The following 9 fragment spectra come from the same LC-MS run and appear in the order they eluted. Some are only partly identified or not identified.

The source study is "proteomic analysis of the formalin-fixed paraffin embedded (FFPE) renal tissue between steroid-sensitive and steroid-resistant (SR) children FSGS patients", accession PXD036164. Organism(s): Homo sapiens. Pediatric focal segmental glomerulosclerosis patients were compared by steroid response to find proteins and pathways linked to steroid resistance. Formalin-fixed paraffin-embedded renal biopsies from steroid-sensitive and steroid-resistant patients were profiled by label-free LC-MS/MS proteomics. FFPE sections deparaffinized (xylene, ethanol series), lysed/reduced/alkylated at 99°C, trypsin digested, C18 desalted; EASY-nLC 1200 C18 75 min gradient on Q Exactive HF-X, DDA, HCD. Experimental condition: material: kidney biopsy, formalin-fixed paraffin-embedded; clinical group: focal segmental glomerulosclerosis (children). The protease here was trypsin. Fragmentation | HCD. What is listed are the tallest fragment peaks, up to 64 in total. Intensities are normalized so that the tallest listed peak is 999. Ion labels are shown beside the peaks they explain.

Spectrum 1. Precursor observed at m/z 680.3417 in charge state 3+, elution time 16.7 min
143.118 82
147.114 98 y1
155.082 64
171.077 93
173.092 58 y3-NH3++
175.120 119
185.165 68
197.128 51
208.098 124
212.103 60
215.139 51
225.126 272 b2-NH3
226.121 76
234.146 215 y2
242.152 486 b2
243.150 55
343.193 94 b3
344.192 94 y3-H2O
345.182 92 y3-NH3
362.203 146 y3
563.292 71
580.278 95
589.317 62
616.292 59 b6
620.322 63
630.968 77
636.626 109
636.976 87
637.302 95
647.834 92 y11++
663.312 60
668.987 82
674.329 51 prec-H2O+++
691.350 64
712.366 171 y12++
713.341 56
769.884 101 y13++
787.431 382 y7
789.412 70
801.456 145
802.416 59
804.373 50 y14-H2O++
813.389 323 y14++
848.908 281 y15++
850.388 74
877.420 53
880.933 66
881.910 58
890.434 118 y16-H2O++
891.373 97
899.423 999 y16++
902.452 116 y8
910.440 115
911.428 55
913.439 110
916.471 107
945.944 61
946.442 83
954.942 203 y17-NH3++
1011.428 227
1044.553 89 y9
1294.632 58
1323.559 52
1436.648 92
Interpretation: LQTASDESYK[+14.0157]DPTNIQSK 60% / LQTASDESYKD[+14.0157]PTNIQSK 30%
Protein: Spectrin alpha chain, non-erythrocytic 1 (SPTAN1, Q13813) | Organism: Homo sapiens | Neutral mass: 2038.003 Da

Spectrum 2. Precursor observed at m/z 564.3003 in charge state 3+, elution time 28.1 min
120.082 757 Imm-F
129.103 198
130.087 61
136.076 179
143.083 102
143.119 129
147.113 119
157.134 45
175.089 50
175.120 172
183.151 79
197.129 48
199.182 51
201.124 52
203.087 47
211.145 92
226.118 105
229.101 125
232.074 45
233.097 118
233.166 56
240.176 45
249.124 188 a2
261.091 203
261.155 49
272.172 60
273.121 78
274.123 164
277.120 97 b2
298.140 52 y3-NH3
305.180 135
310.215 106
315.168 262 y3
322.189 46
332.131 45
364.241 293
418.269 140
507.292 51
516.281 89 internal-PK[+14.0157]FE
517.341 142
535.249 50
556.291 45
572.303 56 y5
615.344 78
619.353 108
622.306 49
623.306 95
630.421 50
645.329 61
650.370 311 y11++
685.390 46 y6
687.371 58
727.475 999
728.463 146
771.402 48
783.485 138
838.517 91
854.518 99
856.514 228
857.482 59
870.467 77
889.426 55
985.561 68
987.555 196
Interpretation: FEDPK[+14.0157]FEVIEKPQA 25% / FEDPKFE[+14.0157]VIEKPQA 10%
Neutral mass: 1689.879 Da

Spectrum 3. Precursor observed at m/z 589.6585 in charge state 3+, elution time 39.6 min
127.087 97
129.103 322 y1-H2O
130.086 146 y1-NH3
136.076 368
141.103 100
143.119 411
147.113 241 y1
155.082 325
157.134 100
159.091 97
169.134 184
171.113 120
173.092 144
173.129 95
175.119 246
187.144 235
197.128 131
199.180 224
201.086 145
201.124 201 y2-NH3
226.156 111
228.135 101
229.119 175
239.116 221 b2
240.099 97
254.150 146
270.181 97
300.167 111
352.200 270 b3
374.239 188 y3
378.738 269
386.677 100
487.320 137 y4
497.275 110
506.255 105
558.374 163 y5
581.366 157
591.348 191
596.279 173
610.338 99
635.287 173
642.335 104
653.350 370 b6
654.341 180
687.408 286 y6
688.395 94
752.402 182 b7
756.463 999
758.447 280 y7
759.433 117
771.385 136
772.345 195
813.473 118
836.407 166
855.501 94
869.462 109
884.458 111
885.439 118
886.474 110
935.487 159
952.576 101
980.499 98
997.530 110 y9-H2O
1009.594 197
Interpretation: THLPGFVEQAEALK[+27.9949]AK 90%
Modified residues: formylation on K14 | Monoisotopic mass: 1765.9363 Da | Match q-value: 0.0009 | Protein: Peroxiredoxin-5, mitochondrial (PRDX5, P30044) | Organism: Homo sapiens | Neutral mass: 1765.954 Da | Residues whose order the peaks leave open: T1-H2, P4-F6, E8-Q9, K14-A15

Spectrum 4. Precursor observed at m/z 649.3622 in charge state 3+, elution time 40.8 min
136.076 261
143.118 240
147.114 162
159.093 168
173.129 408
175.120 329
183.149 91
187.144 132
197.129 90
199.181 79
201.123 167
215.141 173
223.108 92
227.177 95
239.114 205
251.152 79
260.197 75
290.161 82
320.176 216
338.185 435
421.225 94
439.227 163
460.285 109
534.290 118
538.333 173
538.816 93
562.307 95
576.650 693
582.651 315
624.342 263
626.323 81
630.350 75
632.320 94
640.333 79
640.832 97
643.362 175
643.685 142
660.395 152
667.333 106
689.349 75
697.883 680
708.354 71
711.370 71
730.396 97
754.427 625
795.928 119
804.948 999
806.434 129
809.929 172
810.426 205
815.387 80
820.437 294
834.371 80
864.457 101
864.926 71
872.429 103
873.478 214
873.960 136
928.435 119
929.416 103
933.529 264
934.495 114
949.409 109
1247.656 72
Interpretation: not identified
Neutral mass: 1945.065 Da

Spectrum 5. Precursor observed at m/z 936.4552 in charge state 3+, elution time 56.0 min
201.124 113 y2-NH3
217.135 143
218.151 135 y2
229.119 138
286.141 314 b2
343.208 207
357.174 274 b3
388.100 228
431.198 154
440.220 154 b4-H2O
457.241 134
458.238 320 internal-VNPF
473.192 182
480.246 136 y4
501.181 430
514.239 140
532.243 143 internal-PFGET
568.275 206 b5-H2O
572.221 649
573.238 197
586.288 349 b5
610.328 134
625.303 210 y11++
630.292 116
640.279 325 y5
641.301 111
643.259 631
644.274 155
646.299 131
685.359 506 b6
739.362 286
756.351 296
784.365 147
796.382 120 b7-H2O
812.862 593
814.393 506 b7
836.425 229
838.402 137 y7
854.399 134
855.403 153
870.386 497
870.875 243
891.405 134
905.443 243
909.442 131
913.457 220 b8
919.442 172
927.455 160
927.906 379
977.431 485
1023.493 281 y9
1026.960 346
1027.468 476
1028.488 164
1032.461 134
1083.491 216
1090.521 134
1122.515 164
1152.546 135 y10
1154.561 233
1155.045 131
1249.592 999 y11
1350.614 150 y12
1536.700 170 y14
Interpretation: [+57.0215]-IDATQVEVNPFGETPEGQVVC[+57.0215]FDAK 65%
Neutral mass: 2806.344 Da

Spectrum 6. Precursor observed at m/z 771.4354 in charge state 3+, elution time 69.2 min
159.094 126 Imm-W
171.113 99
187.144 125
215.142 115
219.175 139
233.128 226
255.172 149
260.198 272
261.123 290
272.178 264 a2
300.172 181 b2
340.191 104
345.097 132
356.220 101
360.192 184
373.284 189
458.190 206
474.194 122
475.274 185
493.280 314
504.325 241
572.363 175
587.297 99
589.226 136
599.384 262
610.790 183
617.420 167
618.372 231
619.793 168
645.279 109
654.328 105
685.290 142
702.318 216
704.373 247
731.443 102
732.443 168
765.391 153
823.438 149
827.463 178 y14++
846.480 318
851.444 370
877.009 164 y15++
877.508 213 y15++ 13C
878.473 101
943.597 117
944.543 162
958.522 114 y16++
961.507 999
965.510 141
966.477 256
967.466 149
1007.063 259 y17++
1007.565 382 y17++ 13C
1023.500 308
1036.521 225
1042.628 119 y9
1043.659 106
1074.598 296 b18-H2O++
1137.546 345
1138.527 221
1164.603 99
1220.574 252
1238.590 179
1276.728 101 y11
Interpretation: IWPYVYTLFSNK[+14.0157]ITPIQSK 30%
Neutral mass: 2311.284 Da

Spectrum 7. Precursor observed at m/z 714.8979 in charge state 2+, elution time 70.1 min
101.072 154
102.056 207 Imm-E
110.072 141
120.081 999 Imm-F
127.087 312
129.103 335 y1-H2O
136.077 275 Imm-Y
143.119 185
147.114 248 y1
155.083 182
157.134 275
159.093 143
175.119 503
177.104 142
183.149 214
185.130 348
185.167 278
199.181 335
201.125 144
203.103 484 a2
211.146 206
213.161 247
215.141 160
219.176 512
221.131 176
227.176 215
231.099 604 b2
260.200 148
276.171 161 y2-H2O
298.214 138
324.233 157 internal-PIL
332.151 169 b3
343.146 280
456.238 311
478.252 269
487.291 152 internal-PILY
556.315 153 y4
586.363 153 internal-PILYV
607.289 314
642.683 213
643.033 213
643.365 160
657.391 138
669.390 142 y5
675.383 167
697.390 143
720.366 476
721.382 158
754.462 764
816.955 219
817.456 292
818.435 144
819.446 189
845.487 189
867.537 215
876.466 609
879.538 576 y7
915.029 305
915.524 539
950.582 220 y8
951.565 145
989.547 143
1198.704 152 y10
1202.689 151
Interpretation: TETFAPILYVFK 99%
Modified residues: none | Monoisotopic mass: 1427.7701 Da | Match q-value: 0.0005 | Protein: Alpha-aminoadipic semialdehyde dehydrogenase (ALDH7A1, P49419) | Organism: Homo sapiens | Neutral mass: 1427.781 Da | Residues whose order the peaks leave open: T1-E2, P6-I7, Y9-F11

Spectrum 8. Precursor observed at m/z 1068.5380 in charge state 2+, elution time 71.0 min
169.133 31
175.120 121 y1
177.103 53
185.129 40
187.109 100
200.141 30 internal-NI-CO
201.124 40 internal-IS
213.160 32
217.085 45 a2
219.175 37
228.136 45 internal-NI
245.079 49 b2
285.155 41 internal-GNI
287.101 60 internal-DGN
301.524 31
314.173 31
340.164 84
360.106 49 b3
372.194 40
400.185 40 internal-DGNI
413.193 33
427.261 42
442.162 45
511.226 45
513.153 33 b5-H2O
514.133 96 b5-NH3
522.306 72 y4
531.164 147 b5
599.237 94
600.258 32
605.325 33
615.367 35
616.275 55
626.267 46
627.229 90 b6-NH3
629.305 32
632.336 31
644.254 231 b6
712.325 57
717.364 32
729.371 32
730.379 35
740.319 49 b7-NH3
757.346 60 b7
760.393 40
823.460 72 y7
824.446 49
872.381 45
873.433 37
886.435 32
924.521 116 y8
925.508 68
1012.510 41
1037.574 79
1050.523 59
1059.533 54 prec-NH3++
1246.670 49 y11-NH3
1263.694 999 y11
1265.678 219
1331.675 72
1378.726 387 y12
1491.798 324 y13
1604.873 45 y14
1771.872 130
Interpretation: DEDGNILDPELTSTISLFR selected as M+1 99%
Modified residues: none | Monoisotopic mass: 2134.0430 Da | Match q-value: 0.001 | Protein: Dedicator of cytokinesis protein 1 (DOCK1, Q14185) | Organism: Homo sapiens | Neutral mass: 2135.061 Da (M+1 peak) | Residues whose order the peaks leave open: D1-E2, G4-N5, P9-L11, S13-I15, S16-F18

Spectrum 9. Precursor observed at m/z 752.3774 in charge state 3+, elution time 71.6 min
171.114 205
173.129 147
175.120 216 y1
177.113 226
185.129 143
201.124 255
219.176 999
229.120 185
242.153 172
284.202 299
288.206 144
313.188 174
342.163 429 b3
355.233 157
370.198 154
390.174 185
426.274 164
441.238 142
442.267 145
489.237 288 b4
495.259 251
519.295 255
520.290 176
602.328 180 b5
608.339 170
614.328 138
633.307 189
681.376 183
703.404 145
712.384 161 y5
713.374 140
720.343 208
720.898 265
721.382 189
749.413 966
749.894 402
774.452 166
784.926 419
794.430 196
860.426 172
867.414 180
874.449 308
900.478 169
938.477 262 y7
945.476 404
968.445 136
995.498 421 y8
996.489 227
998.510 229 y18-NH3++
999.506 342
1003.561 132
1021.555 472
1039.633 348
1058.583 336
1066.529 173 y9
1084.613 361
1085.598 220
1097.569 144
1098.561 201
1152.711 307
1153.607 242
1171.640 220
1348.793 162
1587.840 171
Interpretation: [+27.9949]-DVVFLIDGSQSAGPEFQYVR 35%
Neutral mass: 2254.110 Da